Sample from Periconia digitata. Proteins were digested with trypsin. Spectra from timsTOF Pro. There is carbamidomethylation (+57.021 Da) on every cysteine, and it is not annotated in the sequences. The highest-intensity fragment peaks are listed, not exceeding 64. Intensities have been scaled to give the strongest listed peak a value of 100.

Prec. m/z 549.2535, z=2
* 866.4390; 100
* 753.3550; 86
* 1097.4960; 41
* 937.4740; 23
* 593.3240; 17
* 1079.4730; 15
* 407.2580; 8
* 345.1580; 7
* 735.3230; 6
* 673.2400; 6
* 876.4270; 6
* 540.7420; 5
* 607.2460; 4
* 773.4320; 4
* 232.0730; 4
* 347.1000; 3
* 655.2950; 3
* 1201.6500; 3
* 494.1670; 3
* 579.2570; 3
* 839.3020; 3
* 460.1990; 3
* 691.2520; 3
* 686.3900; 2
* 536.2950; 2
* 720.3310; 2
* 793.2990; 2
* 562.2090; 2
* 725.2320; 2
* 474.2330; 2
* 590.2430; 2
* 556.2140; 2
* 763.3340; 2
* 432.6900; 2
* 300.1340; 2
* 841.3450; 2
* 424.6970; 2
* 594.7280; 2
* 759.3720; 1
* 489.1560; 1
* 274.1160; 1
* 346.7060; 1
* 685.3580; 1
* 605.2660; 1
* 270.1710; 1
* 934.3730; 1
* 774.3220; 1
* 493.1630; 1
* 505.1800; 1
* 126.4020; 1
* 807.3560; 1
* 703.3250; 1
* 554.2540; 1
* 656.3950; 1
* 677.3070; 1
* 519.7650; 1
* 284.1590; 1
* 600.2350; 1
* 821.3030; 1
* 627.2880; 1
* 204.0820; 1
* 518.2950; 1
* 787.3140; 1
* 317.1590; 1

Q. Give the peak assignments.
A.
* 204.0820 = a2
* 232.0730 = b2
* 317.1590 = a3
* 345.1580 = b3
* 347.1000 = int. CGE
* 407.2580 = y3
* 494.1670 = int. CGEF
* 505.1800 = b4
* 518.2950 = y4-H2O
* 536.2950 = y4
* 540.7420 = parent-NH3^2+
* 562.2090 = b5
* 593.3240 = y5
* 673.2400 = b6-H2O
* 691.2520 = b6
* 753.3550 = y6
* 866.4390 = y7
* 937.4740 = y8

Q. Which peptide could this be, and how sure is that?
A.
* CALCGEFLK	99%

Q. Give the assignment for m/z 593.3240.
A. m/z 593.3240 is y5: the last 5 residues (GEFLK), charge 1+.

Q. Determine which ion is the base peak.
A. The peak at m/z 866.4390 is y7: the last 7 residues (LCGEFLK), charge 1+.

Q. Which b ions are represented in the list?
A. b2, b3, b4, b5 and b6.